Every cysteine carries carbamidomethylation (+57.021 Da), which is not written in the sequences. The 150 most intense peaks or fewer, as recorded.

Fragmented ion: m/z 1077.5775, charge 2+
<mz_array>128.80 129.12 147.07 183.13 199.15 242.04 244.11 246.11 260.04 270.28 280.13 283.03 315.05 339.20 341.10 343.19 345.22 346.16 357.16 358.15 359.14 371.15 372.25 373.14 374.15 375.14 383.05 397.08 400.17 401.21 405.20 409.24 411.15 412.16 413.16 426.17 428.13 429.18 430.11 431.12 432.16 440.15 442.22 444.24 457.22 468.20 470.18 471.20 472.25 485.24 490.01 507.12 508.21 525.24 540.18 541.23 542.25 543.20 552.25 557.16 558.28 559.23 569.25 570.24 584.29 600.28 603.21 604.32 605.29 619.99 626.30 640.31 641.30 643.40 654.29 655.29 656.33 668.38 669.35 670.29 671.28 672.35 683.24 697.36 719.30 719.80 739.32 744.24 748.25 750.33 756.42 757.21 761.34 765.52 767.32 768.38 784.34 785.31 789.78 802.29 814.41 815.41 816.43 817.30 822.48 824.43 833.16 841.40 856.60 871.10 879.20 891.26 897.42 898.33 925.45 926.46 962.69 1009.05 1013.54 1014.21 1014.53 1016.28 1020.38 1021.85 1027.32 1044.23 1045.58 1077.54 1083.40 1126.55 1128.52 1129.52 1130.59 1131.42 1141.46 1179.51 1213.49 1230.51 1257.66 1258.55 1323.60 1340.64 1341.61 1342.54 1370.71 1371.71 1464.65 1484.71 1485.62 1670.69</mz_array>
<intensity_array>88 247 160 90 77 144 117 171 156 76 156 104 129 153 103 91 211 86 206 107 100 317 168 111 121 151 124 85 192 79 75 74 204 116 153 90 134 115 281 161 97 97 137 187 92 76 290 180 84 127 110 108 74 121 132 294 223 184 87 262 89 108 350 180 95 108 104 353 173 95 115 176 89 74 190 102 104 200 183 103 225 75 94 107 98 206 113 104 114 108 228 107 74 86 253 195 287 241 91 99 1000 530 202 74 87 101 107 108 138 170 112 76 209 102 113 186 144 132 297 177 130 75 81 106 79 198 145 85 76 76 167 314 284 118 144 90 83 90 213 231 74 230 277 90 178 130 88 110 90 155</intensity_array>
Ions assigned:
| m/z | ion |
|---|---|
| 147.07 | y1 |
| 242.04 | b2 |
| 246.11 | y2 |
| 339.20 | b3-H2O |
| 345.22 | y3 |
| 357.16 | b3 |
| 444.24 | y4 |
| 457.22 | a4 |
| 468.20 | b4-NH3 |
| 485.24 | b4 |
| 525.24 | b5-NH3 |
| 542.25 | b5 |
| 604.32 | y5 |
| 605.29 | y5 isotope |
| 643.40 | a6 |
| 654.29 | b6-NH3 |
| 655.29 | b6-NH3 isotope |
| 671.28 | b6 |
| 672.35 | b6 isotope |
| 756.42 | a7 |
| 767.32 | b7-NH3 |
| 784.34 | b7 |
| 814.41 | y7 |
| 815.41 | y7 isotope |
| 897.42 | b8 |
| 898.33 | b8 isotope |
| 925.45 | y8-NH3 |
| 1013.54 | y9 |
| 1128.52 | y10 |
| 1141.46 | b10 |
| 1257.66 | y11 |
| 1323.60 | b12-NH3 |
| 1340.64 | b12 |
| 1370.71 | y12 |
| 1371.71 | y12 isotope |
Top hit: LKDQGEILEDAQPICVVVK
Estimated confidence: 99%
Mods: only the fixed ones
Elemental formula: C94H160N24O31S
Precursor error: +0.1 ppm
Intensity explained: 32%
Backbone bonds with an ion: 15 of 18
Protein: Uncharacterized protein (Tery_3817, Q10Y13)
Precursor neutral mass: 2153.140 Da
Order taken from the database: L1-K2, A11-Q12, P13-I14

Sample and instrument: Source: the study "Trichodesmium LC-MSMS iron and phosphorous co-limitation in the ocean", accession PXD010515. The material is from Trichodesmium erythraeum IMS101. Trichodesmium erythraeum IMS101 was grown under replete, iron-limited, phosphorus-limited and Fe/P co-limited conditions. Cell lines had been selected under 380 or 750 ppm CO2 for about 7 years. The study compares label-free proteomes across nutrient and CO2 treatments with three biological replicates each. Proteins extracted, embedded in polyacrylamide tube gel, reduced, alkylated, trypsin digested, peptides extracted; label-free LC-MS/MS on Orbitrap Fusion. Experimental condition: strain: IMS101. Digestion: trypsin. The instrument in this experiment was Orbitrap Fusion. Fragment masses are of low resolution, good to about 0.5 m/z.